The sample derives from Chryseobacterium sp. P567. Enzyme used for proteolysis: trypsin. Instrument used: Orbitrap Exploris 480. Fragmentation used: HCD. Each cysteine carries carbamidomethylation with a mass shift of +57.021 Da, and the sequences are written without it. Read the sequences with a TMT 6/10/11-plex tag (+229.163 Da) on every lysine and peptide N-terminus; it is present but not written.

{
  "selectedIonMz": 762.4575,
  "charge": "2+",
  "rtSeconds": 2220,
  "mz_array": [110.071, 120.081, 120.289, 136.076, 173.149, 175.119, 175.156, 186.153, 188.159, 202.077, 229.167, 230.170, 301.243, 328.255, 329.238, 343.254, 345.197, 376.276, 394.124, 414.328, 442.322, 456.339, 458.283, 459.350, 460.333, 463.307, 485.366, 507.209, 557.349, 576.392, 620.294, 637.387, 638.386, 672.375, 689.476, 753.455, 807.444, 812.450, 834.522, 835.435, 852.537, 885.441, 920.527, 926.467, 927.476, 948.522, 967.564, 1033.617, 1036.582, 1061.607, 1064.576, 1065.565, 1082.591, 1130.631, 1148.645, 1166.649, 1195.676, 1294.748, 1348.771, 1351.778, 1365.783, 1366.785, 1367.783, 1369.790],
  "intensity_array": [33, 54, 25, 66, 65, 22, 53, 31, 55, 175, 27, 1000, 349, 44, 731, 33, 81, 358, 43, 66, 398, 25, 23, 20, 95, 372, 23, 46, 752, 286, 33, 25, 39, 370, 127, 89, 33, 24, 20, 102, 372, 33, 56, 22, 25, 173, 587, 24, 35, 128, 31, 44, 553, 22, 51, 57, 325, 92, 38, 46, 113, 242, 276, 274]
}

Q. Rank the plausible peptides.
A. VIN[+0.9840]DYLLSK
Reliability: 99%

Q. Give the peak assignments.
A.
- 230.170: intact tag
- 557.349: b3
- 329.238: b1
- 967.564: y6
- 1082.591: y7
- 442.322: b2
- 852.537: y5
- 463.307: y2
- 672.375: b4
- 376.276: y1
- 301.243: a1
- 1195.676: y8
- 576.392: y3
- 948.522: b6
- 1061.607: b7
- 689.476: y4
- 835.435: b5
- 753.455: parent-H2O^2
- 136.076: Imm-Y
- 414.328: a2
- 920.527: a6
- 1148.645: b8
- 507.209: int(IN[+0.9840]DY)
- 1065.565: y7-NH3
- 394.124: int(N[+0.9840]DY)
- 807.444: a5
- 1064.576: y7-H2O
- 1033.617: a7
- 1130.631: b8-H2O
- 834.522: y5-H2O

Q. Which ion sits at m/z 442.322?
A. m/z 442.322 is assigned as b2, that is, the first 2 residues (VI), charge 1+.

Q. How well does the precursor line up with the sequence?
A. The mass error is -0.5 ppm, as the calculated m/z is 762.4579.